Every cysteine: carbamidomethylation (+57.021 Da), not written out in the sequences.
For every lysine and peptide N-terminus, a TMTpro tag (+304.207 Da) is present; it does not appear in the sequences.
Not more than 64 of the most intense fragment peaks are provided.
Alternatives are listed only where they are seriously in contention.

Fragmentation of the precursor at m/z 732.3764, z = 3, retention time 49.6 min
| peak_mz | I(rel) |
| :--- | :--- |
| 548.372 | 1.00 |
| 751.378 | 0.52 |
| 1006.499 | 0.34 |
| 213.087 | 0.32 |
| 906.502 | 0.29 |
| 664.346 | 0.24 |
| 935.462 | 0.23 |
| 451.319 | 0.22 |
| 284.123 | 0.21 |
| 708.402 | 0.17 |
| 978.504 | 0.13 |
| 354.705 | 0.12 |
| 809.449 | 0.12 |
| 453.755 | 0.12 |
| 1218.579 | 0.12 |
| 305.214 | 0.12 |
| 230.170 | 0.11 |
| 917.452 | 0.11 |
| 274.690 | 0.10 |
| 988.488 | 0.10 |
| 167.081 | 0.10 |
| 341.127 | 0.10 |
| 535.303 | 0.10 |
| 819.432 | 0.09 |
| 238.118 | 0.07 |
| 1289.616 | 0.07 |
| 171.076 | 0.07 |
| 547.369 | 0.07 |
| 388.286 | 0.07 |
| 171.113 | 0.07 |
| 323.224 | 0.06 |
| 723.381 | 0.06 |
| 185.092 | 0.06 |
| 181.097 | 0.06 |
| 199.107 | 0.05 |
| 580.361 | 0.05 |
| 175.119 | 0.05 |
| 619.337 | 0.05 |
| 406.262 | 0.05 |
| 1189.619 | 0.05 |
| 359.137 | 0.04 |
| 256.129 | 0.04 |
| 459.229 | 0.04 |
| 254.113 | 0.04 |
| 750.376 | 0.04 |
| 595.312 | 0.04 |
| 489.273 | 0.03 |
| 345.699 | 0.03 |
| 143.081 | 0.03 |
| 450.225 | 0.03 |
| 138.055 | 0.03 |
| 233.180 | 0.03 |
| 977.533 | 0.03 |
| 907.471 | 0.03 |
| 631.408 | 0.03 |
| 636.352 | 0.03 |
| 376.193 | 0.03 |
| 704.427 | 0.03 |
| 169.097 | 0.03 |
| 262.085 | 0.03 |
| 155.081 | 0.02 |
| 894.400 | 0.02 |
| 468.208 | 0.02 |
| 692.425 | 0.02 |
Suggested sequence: TEESPSAPDAPTCPK [very high, 99%]
PTMs: only the fixed ones
Chemical formula: C81[13C]14H153N19[15N]4O33S
Calculated mass: 2194.1073 Da
Precursor error: +0.0 ppm
Intensity explained: 84%
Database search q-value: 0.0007
Protein: Procollagen C-endopeptidase enhancer 1 (PCOLCE, Q15113)
Position in protein: 306-320
Taxon: Homo sapiens
Measured neutral mass: 2194.107 Da
Order not fixed by the main ion series: P5-S6, P8-D9
Peaks accounted for: 167.081 internal SP-H2O; 169.097 internal AP; 171.113 internal PT-CO; 181.097 internal PT-H2O; 185.092 internal SP; 199.107 internal PT; 213.087 internal PD; 238.118 internal PSA-H2O; 256.129 internal PSA; 262.085 internal TC; 274.690 y2^2+; 284.123 internal APD; 305.214 intact tag; 341.127 internal PTC-H2O; 354.705 y3^2+; 359.137 internal PTC; 406.262 b1; 451.319 y1; 453.755 y5^2+; 468.208 internal PSAPD; 489.273 y6^2+; 535.303 b2; 548.372 y2; 595.312 y8^2+; 636.352 a3; 664.346 b3; 708.402 y3; 723.381 a4; 751.378 b4; 809.449 y4; 906.502 y5; 907.471 a6; 917.452 b6-H2O; 935.462 b6; 977.533 y6; 978.504 a7; 988.488 b7-H2O; 1006.499 b7; 1189.619 y8; 1218.579 b9; 1289.616 b10

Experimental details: The sample comes from Homo sapiens. The sample was digested using trypsin. Peptides were fragmented with HCD and the spectra were recorded on Orbitrap Exploris 480.